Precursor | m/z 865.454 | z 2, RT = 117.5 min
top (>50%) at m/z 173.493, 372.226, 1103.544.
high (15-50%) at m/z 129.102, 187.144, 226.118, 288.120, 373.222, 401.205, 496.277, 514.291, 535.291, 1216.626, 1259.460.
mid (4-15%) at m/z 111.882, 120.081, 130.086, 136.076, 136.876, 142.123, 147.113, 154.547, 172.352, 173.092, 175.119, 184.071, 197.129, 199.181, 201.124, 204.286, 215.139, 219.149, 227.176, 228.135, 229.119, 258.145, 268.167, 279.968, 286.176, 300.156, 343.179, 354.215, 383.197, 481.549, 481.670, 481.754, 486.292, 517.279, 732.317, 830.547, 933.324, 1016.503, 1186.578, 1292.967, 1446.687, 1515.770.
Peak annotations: y(1) (147.113), y(3) (372.226), y(4) (535.291), y(9) (1016.503), y(10) (1103.544), y(11) (1216.626), y(14) (1515.770), b(2) (215.139), b(3) (286.176), b(4) (401.205), b(5) (514.291), y(1)-H2O (129.102), y(1)-NH3 (130.086), y(2)-NH3 (258.145), y(3)-H2O (354.215), y(4)-H2O (517.279), b(2)-H2O (197.129), b(3)-H2O (268.167), b(4)-H2O (383.197), b(5)-H2O (496.277), a(2) (187.144), a(5) (486.292), internal TA (173.092), internal LL-CO (199.181), internal LS (201.124), internal PQ (226.118), internal LL (227.176), internal DL (229.119), internal TAD (288.120), internal ADL (300.156), imm Y (136.076)
Proposed sequence: ITADLLSN[Ammonia-loss]GIDVYPQK (70%)
Measured neutral mass: 1728.893 Da

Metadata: Sample origin: Homo sapiens. Recorded for this sample: material: immortalized podocytes, streptavidin pulldown; treatment: BioID bait Rac1; genotype: nucleotide-free mutant. Proteins were proteolysed with trypsin. MS used: Orbitrap Fusion.